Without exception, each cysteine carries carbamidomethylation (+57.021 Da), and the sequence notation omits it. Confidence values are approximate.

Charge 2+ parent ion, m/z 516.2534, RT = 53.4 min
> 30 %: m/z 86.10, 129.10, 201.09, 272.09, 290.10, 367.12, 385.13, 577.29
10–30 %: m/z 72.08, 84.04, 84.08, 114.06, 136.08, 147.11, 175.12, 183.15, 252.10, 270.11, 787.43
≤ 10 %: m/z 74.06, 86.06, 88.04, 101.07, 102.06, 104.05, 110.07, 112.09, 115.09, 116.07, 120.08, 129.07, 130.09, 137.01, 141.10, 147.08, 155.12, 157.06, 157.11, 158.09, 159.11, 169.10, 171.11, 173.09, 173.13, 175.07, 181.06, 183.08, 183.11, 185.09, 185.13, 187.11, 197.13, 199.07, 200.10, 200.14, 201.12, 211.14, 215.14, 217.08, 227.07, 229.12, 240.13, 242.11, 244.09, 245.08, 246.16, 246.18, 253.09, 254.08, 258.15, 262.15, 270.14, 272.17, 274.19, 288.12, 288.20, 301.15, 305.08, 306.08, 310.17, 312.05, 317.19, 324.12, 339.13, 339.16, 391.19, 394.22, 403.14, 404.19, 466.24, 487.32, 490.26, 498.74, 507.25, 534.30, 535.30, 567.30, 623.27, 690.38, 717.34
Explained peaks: 72.08 = imm(V), 84.04 = imm(E-H2O), 86.10 = imm(L/I), 88.04 = imm(D), 102.06 = a1, 112.09 = imm(R-NH3), 157.11 = y1-H2O, 158.09 = y1-NH3, 175.12 = y1, 217.08 = a2, 227.07 = b2-H2O, 245.08 = b2, 262.15 = y2, 324.12 = b3-H2O, 391.19 = y3, 394.22 = y7^2+, 490.26 = y4, 507.25 = p-H2O^2+, 577.29 = y5, 690.38 = y6, 787.43 = y7
Candidates: {"EDPISVESR": 0.99}
Mods: none; Chemical formula: C42H70N12O18; Calculated monoisotopic mass: 1030.4931 Da; Precursor error: -0.8 ppm; Share of listed intensity explained: 24%; Backbone bonds with an ion: 7 of 8; Protein match: G protein-regulated inducer of neurite outgrowth 1 (GPRIN1, H9FPJ5); Species: Macaca mulatta; Observed mass: 1030.492 Da; Order not fixed by the main ion series: E1-D2

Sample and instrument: Species listed for the study: Macaca mulatta and Rattus norvegicus. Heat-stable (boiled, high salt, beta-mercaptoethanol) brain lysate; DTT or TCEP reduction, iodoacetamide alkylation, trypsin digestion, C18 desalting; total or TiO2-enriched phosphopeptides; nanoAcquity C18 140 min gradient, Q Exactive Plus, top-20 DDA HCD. Recorded for this sample: material: dorsolateral prefrontal cortex; time: 28.6 years of age; age group: aged; extract: heat-stable fraction, total lysate (unenriched). Proteolysis: trypsin.